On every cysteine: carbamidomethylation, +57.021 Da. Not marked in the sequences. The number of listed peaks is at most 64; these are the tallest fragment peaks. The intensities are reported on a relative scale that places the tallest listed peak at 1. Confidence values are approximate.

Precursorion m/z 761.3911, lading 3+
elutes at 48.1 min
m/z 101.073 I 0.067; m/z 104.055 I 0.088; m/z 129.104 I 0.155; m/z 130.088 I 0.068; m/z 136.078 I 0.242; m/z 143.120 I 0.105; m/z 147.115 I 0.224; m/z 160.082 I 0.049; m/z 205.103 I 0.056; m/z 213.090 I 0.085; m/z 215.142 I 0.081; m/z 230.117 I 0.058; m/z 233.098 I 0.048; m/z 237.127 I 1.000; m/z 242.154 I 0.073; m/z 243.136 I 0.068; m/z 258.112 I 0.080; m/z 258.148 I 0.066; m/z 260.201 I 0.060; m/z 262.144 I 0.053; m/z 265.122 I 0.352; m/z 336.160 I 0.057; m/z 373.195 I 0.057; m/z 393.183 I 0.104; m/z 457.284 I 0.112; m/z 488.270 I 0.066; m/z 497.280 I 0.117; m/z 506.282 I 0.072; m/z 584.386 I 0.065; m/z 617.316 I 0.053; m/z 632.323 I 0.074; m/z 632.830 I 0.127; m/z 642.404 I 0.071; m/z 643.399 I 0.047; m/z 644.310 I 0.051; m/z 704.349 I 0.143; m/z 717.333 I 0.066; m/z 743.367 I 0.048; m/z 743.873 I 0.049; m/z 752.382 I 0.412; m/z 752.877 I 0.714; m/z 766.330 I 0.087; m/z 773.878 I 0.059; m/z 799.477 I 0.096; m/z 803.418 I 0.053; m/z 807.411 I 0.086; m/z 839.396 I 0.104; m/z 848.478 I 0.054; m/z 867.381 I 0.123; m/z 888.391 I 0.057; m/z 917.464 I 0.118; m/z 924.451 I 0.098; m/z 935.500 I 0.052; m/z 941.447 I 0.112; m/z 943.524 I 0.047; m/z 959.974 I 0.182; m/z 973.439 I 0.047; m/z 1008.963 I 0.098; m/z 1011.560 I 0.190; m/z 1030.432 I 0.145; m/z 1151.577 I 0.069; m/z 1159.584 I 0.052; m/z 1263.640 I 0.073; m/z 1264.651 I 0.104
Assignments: {"y1": 147.115, "y2": 262.144, "y3": 393.183, "y6": 766.330, "y7": 867.381, "y8": 1030.432, "b6": 584.386, "b9": 799.477, "b11": 1011.560, "b11(2+)": 506.282, "y1-H2O": 129.104, "y1-NH3": 130.088, "b11-H2O(2+)": 497.280, "b16-NH3(2+)": 807.411, "int AIG": 242.154, "immonium Q": 101.073, "immonium M": 104.055, "immonium Y": 136.078}
Suggested sequence: KSALAIGGTPDLQYTNQMMDK
Reliability: probable
Elemental formula: C97H160N26O33S2 | Mass error: +18.9 ppm | Explained intensity: 27% | Bonds covered: 9 of 20 | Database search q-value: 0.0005 | Protein: ABC transporter permease (CKN69_05960, A0A5F0MUJ3) | Location: 110-130 | Taxon: Carnobacterium divergens | Order taken from the database: K1-I6, G7-T9, P10-D11, L12-Q13, N16-M18
Probable second peptide in the scan: EISKAPNVTAIELNVSCPNVK (3+, m/z 761.75): b2 243.136, y4 457.284, y5 617.316, y6 704.349, y7 803.418, y8 917.464

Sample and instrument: Sample details: material: bacterial cells; medium: meat simulation medium; time: exponential growth phase. For digestion, trypsin was used. The instrument in this experiment was Q Exactive HF-X; ions were fragmented by HCD.